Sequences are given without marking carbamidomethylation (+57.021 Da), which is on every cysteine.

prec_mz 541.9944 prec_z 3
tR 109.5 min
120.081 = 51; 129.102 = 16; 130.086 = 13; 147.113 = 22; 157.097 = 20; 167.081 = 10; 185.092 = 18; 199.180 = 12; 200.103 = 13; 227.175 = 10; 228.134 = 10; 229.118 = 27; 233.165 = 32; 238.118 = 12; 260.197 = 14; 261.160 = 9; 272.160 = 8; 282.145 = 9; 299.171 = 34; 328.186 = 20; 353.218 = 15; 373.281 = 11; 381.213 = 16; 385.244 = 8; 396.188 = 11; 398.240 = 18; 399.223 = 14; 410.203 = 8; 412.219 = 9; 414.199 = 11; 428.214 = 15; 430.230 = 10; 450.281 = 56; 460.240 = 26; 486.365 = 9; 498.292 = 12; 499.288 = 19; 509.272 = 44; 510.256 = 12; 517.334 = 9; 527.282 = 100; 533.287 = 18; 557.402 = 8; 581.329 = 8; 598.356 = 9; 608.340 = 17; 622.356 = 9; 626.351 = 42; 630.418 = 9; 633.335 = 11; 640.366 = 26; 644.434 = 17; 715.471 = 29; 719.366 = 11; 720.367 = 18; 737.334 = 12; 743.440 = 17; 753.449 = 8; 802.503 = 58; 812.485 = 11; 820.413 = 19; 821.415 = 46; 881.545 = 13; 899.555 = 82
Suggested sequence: QAVVEVVPSASALIIK - very high, 99%
Mods: none | Calculated mass: 1622.9607 Da | Cleavages seen: 14 of 15 | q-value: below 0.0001 | Observed mass: 1622.961 Da
Peak labels: 129.102 -> y1-H2O; 130.086 -> y1-NH3; 147.113 -> y1; 157.097 -> int PS-CO; 167.081 -> int PS-H2O; 185.092 -> int PS; 199.180 -> int LI-CO; 200.103 -> b2; 227.175 -> int LI; 229.118 -> int VE; 260.197 -> y2; 272.160 -> int SAL; 282.145 -> b3-NH3; 299.171 -> b3; 328.186 -> int VVE; 373.281 -> y3; 381.213 -> b4-NH3; 385.244 -> int SALI; 398.240 -> b4; 399.223 -> int AVVE; 414.199 -> int PSASA; 450.281 -> y9 2+; 486.365 -> y4; 499.288 -> a5; 509.272 -> b5-H2O; 510.256 -> b5-NH3; 527.282 -> b5; 557.402 -> y5; 598.356 -> a6; 608.340 -> b6-H2O; 626.351 -> b6; 644.434 -> y6; 715.471 -> y7; 802.503 -> y8; 812.485 -> precursor 2+; 881.545 -> y9-H2O; 899.555 -> y9

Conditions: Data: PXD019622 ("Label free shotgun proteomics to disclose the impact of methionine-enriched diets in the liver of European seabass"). Organism of origin: Dicentrarchus labrax. Recorded for this sample: material: liver; time: 85 days of feeding. Enzyme: trypsin. Spectra from Q Exactive.